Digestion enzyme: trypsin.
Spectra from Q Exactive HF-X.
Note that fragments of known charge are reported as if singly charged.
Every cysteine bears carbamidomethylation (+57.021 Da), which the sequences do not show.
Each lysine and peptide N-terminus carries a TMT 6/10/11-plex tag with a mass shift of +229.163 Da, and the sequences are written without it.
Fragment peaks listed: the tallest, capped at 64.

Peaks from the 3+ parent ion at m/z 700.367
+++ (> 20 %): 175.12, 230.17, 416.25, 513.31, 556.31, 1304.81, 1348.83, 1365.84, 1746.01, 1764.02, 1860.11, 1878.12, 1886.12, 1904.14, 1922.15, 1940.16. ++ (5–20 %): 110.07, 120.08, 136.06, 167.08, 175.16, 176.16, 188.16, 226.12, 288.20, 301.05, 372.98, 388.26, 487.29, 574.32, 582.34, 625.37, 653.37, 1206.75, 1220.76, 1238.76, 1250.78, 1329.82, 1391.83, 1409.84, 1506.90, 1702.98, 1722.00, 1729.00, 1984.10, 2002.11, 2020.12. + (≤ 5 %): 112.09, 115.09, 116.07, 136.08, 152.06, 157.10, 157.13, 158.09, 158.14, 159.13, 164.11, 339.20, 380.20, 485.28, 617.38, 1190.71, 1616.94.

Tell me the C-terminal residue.
Residue: arginine (R).

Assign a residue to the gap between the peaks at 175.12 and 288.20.
Gap of 113.08 observed, consistent with residue mass 113.08 for leucine or isoleucine (L/I).

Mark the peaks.
112.09 -> imm(R-NH3), 158.09 -> y1-NH3, 175.12 -> y1, 230.17 -> intact tag, 288.20 -> y2, 339.20 -> int. PQL, 388.26 -> a1, 416.25 -> b1, 487.29 -> b2, 513.31 -> y4, 556.31 -> b3-H3PO4, 582.34 -> y5-H3PO4, 653.37 -> b4-H3PO4, 1220.76 -> b7-H3PO4, 1250.78 -> y9-H3PO4

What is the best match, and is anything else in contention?
WAS(+79.97)PPLKTS(+79.97)PQLR, 85%; alternatively WASPPLKT(+79.97)S(+79.97)PQLR, 10%
Same sequence; the site is what is uncertain.